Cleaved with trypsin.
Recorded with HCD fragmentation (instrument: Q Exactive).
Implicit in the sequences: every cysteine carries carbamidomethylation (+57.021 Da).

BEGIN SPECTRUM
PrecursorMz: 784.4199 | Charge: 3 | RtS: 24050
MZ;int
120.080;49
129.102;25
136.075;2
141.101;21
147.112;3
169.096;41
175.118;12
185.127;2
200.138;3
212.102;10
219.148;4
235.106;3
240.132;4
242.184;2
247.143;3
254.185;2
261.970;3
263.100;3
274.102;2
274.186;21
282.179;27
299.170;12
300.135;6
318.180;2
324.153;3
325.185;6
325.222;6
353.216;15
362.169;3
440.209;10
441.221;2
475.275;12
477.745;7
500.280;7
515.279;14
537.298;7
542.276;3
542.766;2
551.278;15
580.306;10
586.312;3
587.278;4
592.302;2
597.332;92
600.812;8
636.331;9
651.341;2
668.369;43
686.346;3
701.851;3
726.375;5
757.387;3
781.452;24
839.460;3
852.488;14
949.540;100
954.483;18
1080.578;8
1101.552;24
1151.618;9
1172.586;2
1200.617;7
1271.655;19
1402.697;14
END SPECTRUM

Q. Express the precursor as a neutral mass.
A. It comes to 2350.238 Da, via (m/z − 1.00728) × 3.

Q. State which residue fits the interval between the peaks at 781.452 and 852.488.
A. The two peaks differ by 71.036; this matches alanine (A), residue mass 71.037.

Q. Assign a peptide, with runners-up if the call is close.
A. KLTGDPNLDFVAMPALAPPEVR
How sure: 99%

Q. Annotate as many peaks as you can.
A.
120.08 → imm(F)
141.10 → int(PA-CO)
169.10 → int(PA)
175.12 → y1+
185.13 → int(AL)
212.10 → int(PN)
219.15 → int(FV-CO)
235.11 → int(DF-CO)
242.18 → b2+
247.14 → int(FV)
263.10 → int(DF)
274.10 → int(TGD)
274.19 → y2+
282.18 → int(PAL)
299.17 → y5++
300.14 → int(AMP)
318.18 → int(FVA)
324.15 → int(PPE)
325.19 → int(PNL)
325.22 → b3-H2O+
353.22 → int(PALA)
362.17 → int(DFV)
440.21 → int(DPNL)
475.28 → y9++
477.75 → b9++
500.28 → y4+
515.28 → b5+
542.28 → b10-H2O++
542.77 → b10-NH3++
551.28 → b10++
580.31 → y5-NH3+
587.28 → int(PNLDF)
592.30 → b11-NH3++
597.33 → y5+
600.81 → b11++
636.33 → b12++
651.34 → y6-NH3+
668.37 → y6+
686.35 → int(PNLDFV)
701.85 → b13++
726.38 → b7+
781.45 → y7+
839.46 → b8+
852.49 → y8+
949.54 → y9+
954.48 → b9+
1080.58 → y10+
1101.55 → b10+
1151.62 → y11+
1200.62 → b11+
1271.66 → b12+
1402.70 → b13+

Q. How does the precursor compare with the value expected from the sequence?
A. A theoretical m/z of 784.4191 puts the error at +1.0 ppm.